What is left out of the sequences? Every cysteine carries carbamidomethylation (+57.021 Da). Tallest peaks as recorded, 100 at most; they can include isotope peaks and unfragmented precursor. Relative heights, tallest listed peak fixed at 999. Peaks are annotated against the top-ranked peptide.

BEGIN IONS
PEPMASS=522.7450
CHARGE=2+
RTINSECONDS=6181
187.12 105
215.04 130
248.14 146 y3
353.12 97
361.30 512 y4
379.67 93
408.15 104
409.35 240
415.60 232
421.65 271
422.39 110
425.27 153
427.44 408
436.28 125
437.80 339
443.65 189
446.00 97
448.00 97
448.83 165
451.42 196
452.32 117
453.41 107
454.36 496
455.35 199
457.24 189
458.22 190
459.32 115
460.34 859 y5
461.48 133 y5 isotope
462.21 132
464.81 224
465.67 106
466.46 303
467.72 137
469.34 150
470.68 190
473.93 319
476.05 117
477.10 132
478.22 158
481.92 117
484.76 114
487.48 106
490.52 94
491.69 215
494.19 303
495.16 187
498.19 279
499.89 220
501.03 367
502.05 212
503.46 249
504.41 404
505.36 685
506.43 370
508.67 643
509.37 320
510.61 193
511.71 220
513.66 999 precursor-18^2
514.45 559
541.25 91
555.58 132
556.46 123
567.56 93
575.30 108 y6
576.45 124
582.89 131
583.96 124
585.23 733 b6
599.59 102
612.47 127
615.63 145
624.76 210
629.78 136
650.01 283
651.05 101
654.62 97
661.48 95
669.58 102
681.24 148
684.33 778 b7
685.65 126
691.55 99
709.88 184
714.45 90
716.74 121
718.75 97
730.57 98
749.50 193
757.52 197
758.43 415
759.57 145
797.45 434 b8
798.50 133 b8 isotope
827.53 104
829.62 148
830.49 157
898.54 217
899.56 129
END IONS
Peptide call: GADPEDVITGA [high]
Modified residues: none; Elemental formula: C43H69N11O19; Calculated monoisotopic mass: 1043.4771 Da; Error: -1.6 ppm; Bond coverage: 4 of 10; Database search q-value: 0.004

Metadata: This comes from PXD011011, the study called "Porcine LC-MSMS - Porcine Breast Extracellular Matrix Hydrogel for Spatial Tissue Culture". Sample from Sus scrofa domesticus. Sample details: material: decellularized breast fatty tissue extracellular matrix. The peptides come from proteins digested with trypsin. Mass spectrometer: LTQ Orbitrap Elite. MS2 resolution: low (0.5 m/z tolerance).